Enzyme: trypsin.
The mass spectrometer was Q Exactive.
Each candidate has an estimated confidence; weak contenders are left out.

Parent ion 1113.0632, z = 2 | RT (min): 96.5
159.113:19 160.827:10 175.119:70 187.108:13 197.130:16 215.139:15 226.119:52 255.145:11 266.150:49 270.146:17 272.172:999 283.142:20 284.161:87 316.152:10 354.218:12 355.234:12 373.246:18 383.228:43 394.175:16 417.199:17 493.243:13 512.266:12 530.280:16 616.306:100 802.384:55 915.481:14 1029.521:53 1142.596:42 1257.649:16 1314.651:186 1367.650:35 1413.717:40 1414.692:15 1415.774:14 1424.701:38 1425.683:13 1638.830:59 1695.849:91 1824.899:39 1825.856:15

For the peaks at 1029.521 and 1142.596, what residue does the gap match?
gap=113.075; residue=leucine or isoleucine (L/I); residue mass=113.084

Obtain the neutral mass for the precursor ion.
Multiplying (m/z − 1.00728) by 2 gives a neutral mass of 2224.112 Da.

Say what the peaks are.
* 175.119 = y(1)
* 272.172 = y(2)
* 616.306 = y(6)
* 802.384 = y(7)
* 915.481 = y(8)
* 1029.521 = y(9)
* 1142.596 = y(10)
* 1314.651 = y(12)
* 1413.717 = y(13)
* 1638.830 = y(15)
* 1695.849 = y(16)
* 1824.899 = y(17)
* 215.139 = b(2)
* 530.280 = b(5)
* 255.145 = y(2)-NH3
* 197.130 = b(2)-H2O
* 284.161 = b(3)-H2O
* 383.228 = b(4)-H2O
* 512.266 = b(5)-H2O
* 159.113 = int. SV-CO
* 187.108 = int. SV
* 226.119 = int. PQ
* 283.142 = int. GPQ
* 316.152 = int. SVE
* 417.199 = int. TSVE

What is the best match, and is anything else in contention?
  ITSVEGPQVGDLNLWSAADPR [99%]

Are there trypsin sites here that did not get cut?
Missed cleavages: none.

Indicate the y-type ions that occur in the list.
y1, y2, y6, y7, y8, y9, y10, y12, y13, y15, y16 and y17.